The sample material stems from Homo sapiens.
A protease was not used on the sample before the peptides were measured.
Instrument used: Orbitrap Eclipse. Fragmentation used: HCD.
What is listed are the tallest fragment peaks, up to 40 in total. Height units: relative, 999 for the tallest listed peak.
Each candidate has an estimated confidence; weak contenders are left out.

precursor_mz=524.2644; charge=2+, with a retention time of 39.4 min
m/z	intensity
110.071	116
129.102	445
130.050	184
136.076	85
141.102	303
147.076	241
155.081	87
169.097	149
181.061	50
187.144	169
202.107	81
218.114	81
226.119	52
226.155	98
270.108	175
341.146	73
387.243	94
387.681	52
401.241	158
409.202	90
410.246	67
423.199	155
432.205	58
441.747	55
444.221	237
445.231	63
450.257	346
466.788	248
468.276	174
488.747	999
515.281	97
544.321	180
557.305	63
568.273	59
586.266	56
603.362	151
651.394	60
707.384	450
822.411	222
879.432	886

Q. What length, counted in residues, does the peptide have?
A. 10 residues long.

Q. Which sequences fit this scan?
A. APGDYGRQAL
Estimated confidence: 99%
Alternative assignments: none in contention

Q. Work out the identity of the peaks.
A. 136.076 imm Y, 141.102 a2, 155.081 int(PG), 169.097 b2, 226.119 b3, 270.108 int(PGD), 341.146 b4, 423.199 b8 2+, 488.747 y9 2+, 544.321 y5, 707.384 y6, 822.411 y7, 879.432 y8

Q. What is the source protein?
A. Homeobox protein MOX-2 (MEOX2, P50222), residues 145 to 154.

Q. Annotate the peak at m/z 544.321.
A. For m/z 544.321, the assignment is y5: the last 5 residues (GRQAL), charge 1+.

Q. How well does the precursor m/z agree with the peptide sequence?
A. The calculated m/z comes out at 524.2645, for an error of -0.2 ppm.

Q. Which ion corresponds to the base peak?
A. The peak at m/z 488.747 comes from y9 2+, that is, the last 9 residues (PGDYGRQAL), charge 2+.